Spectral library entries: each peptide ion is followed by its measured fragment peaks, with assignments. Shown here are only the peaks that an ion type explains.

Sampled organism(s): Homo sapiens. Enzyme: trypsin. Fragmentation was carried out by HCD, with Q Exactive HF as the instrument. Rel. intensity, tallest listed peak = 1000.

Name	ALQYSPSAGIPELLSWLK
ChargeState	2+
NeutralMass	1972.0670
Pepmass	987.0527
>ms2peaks
1410.783 / 1000 (y13)
313.191 / 559 (b3)
1497.811 / 315 (y14)
185.130 / 299 (b2)
1155.670 / 265 (y10)
157.134 / 205 (a2)
533.311 / 194 (y4)
1660.866 / 187 (y15)
563.278 / 177 (b5)
1394.741 / 162 (y13-NH3 iso1)
147.113 / 151 (y1)
747.374 / 150 (b7)
476.253 / 137 (b4)
545.281 / 136 (b5-H2O)
1393.747 / 130 (y13-NH3)
136.076 / 123 (Y immonium)
379.163 / 116 (internal-QYS)
970.497 / 115 (b10-H2O)
1313.747 / 111 (y12)
361.152 / 96 (internal-QYS-H2O)
446.274 / 95 (y3)
726.384 / 84 (internal-PELLSW)
759.469 / 77 (y6)
$$$$
Conf.: firm

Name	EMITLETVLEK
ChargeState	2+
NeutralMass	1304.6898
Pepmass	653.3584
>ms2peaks
932.533 / 1000 (y8)
129.103 / 686 (y1-H2O)
233.096 / 606 (a2)
261.092 / 580 (b2)
147.114 / 522 (y1)
718.402 / 467 (y6)
831.485 / 429 (y7)
102.056 / 391 (a1)
457.214 / 336 (b4-H2O)
389.244 / 331 (y3)
589.366 / 306 (y5)
130.088 / 271 (y1-NH3)
1045.625 / 243 (y9)
700.401 / 165 (y6-H2O)
644.347 / 155 (precursor-H2O 2+)
104.054 / 126 (M immonium)
243.082 / 114 (b2-H2O)
330.168 / 111 (internal-ETV)
$$$$
Conf.: firm